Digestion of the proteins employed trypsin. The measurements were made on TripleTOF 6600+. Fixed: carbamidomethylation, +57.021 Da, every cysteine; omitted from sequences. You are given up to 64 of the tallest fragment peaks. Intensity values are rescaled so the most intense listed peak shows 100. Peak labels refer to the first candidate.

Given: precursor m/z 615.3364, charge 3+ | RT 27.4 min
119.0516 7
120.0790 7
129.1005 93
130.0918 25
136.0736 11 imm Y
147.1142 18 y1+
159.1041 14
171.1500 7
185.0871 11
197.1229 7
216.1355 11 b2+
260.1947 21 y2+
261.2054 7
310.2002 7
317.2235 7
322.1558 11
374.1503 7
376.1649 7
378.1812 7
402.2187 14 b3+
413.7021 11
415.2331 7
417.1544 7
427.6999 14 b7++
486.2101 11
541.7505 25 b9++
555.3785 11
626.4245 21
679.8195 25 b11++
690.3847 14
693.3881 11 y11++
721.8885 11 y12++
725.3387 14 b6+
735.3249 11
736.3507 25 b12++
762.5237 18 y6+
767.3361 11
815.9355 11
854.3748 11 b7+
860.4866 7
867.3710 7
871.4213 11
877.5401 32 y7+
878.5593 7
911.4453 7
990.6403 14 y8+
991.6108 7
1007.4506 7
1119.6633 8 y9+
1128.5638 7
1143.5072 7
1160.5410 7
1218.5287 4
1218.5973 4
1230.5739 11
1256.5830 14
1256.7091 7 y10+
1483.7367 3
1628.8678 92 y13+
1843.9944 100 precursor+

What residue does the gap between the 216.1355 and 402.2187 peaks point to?
A gap of 186.0832 fits tryptophan (W), residue mass 186.0793.

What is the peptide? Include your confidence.
SKWGEHEIDYILILK, 99%

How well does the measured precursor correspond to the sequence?
The theoretical m/z is 615.3366, which gives an error of -0.3 ppm.

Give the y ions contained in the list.
y1, y2, y6, y7, y8, y9, y10, y11, y12 and y13.

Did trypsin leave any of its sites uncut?
1; cleavage was missed after K2.